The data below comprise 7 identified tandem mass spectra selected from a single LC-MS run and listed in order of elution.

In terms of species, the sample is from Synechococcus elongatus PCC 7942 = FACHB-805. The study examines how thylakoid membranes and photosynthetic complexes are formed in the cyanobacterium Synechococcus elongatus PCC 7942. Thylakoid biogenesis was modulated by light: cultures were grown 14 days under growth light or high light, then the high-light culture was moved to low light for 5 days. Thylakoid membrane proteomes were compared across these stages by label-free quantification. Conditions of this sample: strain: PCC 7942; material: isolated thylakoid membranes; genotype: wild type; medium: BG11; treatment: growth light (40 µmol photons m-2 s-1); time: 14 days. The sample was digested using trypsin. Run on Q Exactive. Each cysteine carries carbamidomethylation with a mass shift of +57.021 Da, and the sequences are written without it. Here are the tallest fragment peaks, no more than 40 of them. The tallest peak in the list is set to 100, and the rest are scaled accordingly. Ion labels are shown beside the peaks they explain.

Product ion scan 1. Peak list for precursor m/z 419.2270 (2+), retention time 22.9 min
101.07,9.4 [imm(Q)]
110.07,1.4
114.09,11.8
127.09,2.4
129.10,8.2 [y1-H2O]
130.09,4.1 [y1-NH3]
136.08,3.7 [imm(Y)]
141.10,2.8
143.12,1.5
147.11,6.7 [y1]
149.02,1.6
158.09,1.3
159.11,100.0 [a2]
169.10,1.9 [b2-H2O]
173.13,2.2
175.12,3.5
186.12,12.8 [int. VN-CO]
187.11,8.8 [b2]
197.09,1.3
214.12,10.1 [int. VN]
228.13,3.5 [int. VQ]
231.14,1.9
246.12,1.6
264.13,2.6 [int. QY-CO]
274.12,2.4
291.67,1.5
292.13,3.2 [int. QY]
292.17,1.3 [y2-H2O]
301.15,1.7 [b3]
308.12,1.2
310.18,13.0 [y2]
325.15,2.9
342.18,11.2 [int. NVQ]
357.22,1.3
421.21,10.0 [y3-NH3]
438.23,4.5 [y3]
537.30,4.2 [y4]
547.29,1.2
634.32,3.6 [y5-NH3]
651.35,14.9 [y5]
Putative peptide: SVNVQYK [very strong, 99%]
Calculated monoisotopic mass: 836.4392 Da
Precursor error: +0.3 ppm
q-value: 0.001
Taxon: Synechococcus elongatus

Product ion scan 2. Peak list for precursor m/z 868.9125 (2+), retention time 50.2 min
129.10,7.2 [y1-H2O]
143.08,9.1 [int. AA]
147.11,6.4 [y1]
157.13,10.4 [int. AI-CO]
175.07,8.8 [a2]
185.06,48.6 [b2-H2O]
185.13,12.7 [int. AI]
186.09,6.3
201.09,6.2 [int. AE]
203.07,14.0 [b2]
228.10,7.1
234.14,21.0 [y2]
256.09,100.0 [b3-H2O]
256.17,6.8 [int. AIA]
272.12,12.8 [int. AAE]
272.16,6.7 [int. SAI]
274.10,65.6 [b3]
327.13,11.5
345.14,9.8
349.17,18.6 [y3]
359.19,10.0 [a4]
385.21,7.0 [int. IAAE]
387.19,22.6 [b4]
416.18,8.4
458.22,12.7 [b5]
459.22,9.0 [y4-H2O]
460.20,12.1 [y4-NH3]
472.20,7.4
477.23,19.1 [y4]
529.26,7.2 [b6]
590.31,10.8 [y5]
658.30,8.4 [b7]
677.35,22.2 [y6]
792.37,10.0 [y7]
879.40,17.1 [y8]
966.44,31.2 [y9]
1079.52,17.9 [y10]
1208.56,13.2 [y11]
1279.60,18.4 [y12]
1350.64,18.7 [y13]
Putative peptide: DSAIAAELSSDSLQDSK [very strong, 99%]
Calculated monoisotopic mass: 1735.8112 Da
Precursor error: -0.4 ppm
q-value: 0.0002
Taxon: Synechococcus elongatus

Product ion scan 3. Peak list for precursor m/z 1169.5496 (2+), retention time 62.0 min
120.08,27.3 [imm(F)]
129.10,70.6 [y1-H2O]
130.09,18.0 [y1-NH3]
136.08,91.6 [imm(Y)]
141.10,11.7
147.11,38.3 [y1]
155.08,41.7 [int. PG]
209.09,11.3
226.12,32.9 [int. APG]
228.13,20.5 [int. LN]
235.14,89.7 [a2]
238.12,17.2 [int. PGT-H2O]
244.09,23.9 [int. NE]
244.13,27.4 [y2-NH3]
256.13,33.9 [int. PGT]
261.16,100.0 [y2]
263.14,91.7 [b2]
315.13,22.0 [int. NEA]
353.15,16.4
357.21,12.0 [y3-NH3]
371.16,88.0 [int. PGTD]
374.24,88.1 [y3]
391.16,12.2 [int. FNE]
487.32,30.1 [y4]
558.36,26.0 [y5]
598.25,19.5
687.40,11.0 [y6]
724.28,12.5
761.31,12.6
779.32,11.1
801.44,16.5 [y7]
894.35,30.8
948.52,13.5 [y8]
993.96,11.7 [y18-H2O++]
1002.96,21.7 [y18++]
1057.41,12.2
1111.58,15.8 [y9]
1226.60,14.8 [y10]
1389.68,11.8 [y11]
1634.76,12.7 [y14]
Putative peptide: VYAPGTDSGTYDYFNEAILNK [very strong, 99%]
Calculated monoisotopic mass: 2337.0801 Da
Precursor error: +1.9 ppm
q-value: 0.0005
Taxon: Synechococcus elongatus

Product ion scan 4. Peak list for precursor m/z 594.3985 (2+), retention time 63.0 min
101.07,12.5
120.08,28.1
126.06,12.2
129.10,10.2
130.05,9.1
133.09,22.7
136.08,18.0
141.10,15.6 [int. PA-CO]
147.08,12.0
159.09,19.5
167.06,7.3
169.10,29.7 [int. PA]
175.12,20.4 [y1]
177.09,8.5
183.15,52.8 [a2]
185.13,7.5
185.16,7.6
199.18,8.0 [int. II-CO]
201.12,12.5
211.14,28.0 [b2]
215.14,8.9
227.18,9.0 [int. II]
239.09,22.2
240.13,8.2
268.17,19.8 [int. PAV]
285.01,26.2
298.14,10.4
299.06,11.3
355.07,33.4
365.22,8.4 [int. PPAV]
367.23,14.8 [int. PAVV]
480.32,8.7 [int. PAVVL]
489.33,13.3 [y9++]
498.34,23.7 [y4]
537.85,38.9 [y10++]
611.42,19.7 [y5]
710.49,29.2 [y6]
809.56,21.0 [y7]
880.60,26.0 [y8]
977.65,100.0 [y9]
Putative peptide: LPPAVVLPIIR [very strong, 99%]
Calculated monoisotopic mass: 1186.7802 Da
Precursor error: +1.9 ppm
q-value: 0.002
Taxon: Synechococcus elongatus

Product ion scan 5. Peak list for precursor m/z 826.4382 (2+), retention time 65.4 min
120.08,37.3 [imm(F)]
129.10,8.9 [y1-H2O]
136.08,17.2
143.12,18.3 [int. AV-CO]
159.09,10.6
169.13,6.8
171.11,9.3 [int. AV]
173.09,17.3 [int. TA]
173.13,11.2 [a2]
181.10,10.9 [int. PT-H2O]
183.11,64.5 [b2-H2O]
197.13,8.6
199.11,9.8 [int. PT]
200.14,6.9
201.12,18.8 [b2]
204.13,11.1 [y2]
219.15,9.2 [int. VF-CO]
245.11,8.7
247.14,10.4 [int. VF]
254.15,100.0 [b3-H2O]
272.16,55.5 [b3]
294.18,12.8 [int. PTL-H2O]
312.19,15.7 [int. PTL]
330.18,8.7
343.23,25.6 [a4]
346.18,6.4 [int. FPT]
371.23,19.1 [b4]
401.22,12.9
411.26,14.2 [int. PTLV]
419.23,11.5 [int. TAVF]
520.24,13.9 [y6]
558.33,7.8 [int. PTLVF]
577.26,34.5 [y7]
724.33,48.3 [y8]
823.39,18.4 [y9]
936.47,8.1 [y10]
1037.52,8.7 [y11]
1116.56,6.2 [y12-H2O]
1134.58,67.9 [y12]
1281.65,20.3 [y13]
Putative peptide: VTAVFPTLVFGGGSDGK [very strong, 99%]
Calculated monoisotopic mass: 1650.8617 Da
Precursor error: +0.1 ppm
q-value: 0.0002
Taxon: Synechococcus elongatus

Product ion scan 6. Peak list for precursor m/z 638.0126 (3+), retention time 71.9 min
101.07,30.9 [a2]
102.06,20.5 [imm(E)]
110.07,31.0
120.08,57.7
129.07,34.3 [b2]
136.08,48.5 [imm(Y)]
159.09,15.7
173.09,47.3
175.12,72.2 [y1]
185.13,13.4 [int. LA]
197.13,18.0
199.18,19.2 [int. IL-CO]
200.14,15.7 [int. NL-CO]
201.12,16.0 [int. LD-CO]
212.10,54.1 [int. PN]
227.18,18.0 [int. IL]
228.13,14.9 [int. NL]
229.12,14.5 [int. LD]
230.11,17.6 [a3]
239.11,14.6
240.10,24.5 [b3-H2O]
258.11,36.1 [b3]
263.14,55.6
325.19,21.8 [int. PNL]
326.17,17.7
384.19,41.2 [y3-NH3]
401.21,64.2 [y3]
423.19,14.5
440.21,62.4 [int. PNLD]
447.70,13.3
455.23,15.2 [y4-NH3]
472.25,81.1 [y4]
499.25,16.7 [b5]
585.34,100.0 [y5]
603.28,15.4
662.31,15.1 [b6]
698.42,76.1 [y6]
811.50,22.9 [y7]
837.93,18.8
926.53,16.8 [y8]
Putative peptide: GAEQLYPNLDILLAPER [very strong, 99%]
Calculated monoisotopic mass: 1911.0102 Da
Precursor error: +3.0 ppm
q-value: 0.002

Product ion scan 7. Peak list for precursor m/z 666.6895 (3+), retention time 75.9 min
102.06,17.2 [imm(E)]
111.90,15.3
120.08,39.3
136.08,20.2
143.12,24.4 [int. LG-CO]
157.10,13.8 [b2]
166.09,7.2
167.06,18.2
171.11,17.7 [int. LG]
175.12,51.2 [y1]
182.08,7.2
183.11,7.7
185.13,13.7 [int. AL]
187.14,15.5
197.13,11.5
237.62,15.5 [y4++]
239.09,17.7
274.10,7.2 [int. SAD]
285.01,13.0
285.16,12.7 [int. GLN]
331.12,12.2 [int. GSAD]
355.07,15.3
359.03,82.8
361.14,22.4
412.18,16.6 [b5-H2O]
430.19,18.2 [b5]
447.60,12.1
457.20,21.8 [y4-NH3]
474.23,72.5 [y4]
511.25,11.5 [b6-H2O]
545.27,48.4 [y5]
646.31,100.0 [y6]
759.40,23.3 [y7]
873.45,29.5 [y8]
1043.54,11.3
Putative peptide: VGSADVLEALGLNLTAPSDR [strong, 90%]
Calculated monoisotopic mass: 1997.0429 Da
Precursor error: +1.9 ppm
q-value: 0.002